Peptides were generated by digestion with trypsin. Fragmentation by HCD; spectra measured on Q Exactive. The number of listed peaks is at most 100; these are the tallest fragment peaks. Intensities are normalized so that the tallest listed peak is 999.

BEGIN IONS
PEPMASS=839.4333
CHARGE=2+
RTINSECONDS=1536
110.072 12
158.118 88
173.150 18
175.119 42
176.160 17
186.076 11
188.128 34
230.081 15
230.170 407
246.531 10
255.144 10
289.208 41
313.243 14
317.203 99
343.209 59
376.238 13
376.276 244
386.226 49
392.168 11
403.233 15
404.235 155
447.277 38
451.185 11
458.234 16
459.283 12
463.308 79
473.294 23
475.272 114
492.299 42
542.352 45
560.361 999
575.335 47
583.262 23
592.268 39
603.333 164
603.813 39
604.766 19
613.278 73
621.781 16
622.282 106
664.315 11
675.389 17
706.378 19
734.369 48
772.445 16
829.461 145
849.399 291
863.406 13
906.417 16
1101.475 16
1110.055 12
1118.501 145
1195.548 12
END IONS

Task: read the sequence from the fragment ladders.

The precursor ion (m/z 839.4333, charge 2+) has a neutral mass of 1676.852 Da.

Beginning at water plus a proton (19.018), read the y ions from the C-terminus:
y1 376.276: +357.258 = K(+229.16)
y2 463.308: +87.032 = S
y3 560.361: +97.053 = P
y4 675.389: +115.028 = D
y5 772.445: +97.056 = P
y6 829.461: +57.016 = G
Going from the last y ion to the whole peptide (MH+): 848.40 = residues left unassigned

b ions: N-terminus first, starting mass one proton (1.007):
b1 317.203: +316.196 = S with the terminal +229.16
b2 404.235: +87.032 = S
b3 475.272: +71.037 = A
b4 603.333: +128.061 = Q
b5 734.369: +131.036 = M
b6 849.399: +115.030 = D
b7 906.417: +57.018 = G
b9 1118.501: +212.084 = a gap that may be D + P (this step gives no order)
MH+ minus water minus the last b ion: 541.35 = residues left unassigned

The spectrum is assigned to (+229.16)-SSAQMDGPDPSK(+229.16), calculated mass 1676.845 Da.

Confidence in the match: very high
What each peak is: 230.17 is intact tag | 289.21 is a1 | 317.20 is b1 | 376.24 is a2 | 376.28 is y1 | 386.23 is b2-H2O | 404.24 is b2 | 447.28 is a3 | 463.31 is y2 | 475.27 is b3 | 542.35 is y3-H2O | 560.36 is y3 | 575.34 is a4 | 603.33 is b4 | 675.39 is y4 | 706.38 is a5 | 734.37 is b5 | 772.45 is y5 | 829.46 is y6 | 849.40 is b6 | 906.42 is b7 | 1101.48 is b9-NH3 | 1118.50 is b9